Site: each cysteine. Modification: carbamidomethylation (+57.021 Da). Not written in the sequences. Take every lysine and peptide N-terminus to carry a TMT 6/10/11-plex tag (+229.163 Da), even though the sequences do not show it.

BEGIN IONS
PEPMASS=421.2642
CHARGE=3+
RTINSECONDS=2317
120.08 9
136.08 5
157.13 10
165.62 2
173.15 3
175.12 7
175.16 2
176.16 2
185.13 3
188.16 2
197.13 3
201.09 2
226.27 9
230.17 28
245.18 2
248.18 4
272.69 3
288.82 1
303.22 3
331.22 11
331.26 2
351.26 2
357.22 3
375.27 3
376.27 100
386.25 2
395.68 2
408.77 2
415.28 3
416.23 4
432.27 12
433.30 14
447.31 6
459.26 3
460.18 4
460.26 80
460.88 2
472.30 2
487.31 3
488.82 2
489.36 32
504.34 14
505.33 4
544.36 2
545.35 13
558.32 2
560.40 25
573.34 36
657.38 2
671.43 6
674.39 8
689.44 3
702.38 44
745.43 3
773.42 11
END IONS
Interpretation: TEIEALK [medium]; TELEALK [very low]
Precursor neutral mass: 1260.771 Da
What each peak is (best match): 376.27 [y1+ +K]; 489.36 [y2+ +L]; 245.18 [y2++]; 560.40 [y3+ +A]; 689.44 [y4+ +E]; 331.22 [b1+ +T]; 460.26 [b2+ +E]; 573.34 [b3+ +I]; 702.38 [b4+ +E]; 773.42 [b5+ +A]; 671.43 [y4-H2O+]; 303.22 [a1+]; 432.27 [a2+]; 545.35 [a3+]; 674.39 [a4+]; 745.43 [a5+]; 157.13 [internal AL-CO]; 185.13 [internal AL]; 201.09 [internal EA]; 230.17 [tag ion]

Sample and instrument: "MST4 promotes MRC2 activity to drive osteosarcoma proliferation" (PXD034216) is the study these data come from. organism=Homo sapiens. Conditions of this sample: strain: SaOS-2; material: osteosarcoma cells; tmt mix: MST4 overexpression and empty vector control, three replicates each. Proteolysis: trypsin. How were the spectra acquired? On Orbitrap Fusion, using HCD.